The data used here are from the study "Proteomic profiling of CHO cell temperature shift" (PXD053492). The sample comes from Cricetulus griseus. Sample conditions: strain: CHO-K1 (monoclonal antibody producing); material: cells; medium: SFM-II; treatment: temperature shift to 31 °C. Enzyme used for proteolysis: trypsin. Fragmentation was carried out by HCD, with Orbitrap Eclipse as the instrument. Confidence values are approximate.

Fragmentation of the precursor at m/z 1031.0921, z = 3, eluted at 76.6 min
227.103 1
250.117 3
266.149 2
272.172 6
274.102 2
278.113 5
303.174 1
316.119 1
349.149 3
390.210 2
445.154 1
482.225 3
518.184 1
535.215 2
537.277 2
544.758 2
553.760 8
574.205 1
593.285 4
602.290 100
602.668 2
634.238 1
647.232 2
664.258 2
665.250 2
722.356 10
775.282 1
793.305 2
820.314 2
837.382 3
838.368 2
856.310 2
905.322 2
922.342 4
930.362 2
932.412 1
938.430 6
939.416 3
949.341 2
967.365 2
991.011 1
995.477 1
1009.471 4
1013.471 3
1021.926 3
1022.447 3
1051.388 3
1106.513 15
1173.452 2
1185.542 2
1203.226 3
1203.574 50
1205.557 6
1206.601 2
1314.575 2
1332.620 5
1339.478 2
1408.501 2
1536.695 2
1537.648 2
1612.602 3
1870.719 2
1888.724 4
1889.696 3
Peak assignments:
y3 303.174
y4 390.210
y5 537.277
y7 722.356
y8 837.382
y9 938.430
y10 1009.471
y11 1106.513
y11++ 553.760
y12 1203.574
y12++ 602.290
y13 1332.620
y15 1536.695
b2 278.113
b3 349.149
b5 535.215
b6 664.258
b7 793.305
b8 922.342
b9 1051.388
b13 1339.478
b16 1612.602
b18 1888.724
y11-H2O++ 544.758
y12-H2O 1185.542
y12-H2O++ 593.285
b5-NH3 518.184
b6-NH3 647.232
b7-H2O 775.282
b8-NH3 905.322
b14-H2O 1408.501
a2 250.117
internal EP 227.103
internal PPA 266.149
internal EGS 274.102
internal GEEE 445.154
internal PPATD 482.225
Best candidate: NYAGEEEEEGSGSSEGFEPPATDGQFSGAR (prob. 0.99)
Modified residues: none
Chemical formula: C128H183N35O55
Precursor error: -1.7 ppm
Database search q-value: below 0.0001
Residues whose order the peaks leave open: N1-Y2, G4-E5, G10-S13, S14-E15, G24-Q25, G28-R30